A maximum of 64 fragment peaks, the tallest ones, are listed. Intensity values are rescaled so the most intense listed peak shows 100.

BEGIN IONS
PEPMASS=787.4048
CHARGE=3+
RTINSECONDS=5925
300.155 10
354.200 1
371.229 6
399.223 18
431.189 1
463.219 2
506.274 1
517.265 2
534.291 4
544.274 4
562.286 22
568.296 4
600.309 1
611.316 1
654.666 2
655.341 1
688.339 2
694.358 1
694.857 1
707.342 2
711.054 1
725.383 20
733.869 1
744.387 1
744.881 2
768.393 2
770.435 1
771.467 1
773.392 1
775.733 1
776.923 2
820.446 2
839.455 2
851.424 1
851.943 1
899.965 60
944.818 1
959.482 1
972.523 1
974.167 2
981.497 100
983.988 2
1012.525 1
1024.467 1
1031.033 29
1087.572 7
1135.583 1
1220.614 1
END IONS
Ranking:
1) GELVYPDVVMVFHPQ(deam)VITMGK [75%]
2) anything else [25%]
Observed mass: 2359.193 Da
Matched peaks: 300.155 = b3; 371.229 = a4; 399.223 = b4; 534.291 = a5; 544.274 = b5-18; 562.286 = b5; 694.857 = y12^2; 725.383 = y19^3; 744.387 = y13^2; 768.393 = y20^3; 899.965 = y16^2; 981.497 = y17^2; 1031.033 = y18^2; 1087.572 = y19^2

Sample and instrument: Proteolysis was carried out with trypsin. These are CID spectra acquired on LTQ Orbitrap Velos.